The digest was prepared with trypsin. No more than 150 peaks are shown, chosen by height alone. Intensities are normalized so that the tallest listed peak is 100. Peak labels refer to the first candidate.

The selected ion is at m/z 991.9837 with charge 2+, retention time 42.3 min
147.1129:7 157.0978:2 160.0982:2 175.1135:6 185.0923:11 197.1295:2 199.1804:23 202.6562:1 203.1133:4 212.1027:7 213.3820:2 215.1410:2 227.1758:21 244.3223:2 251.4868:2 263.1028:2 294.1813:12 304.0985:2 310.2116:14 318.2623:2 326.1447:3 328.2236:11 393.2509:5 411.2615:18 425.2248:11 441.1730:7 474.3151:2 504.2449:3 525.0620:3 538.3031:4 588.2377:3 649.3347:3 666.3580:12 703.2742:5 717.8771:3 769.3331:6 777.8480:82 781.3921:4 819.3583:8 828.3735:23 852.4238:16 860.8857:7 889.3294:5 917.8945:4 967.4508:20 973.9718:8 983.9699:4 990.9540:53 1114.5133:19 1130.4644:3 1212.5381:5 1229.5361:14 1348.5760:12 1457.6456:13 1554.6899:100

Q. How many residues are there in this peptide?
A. A total of 17 residues.

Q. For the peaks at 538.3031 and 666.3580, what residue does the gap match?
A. The difference is 128.0549, which corresponds to glutamine (Q), residue mass 128.0586.

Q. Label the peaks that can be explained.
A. 147.1129: y1, 294.1813: y2, 425.2248: y3, 538.3031: y4, 666.3580: y5, 781.3921: y6, 852.4238: y7, 967.4508: y8, 1114.5133: y9, 1229.5361: y10, 1457.6456: y12, 1554.6899: y13, 777.8480: y13^2+, 828.3735: y14^2+, 227.1758: b2, 328.2236: b3, 649.3347: y5-17, 1212.5381: y10-17, 769.3331: y13-17^2+, 819.3583: y14-18^2+, 310.2116: b3-18, 411.2615: b4-18, 199.1804: a2, 197.1295: internal LT-18, 212.1027: internal PN, 215.1410: internal LT, 263.1028: internal DF, 326.1447: internal PNN, 441.1730: internal PNND, 588.2377: internal PNNDF

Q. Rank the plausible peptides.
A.
- LLTTPNNDFDADQLMFK - 99%

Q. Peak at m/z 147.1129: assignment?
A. The peak at m/z 147.1129 is y1: the last residue (K), charge 1+.

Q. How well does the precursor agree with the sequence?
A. Referenced to the computed m/z of 991.9800, the error is +3.7 ppm.

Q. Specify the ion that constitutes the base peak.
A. m/z 1554.6899 is y13: the last 13 residues (PNNDFDADQLMFK), charge 1+.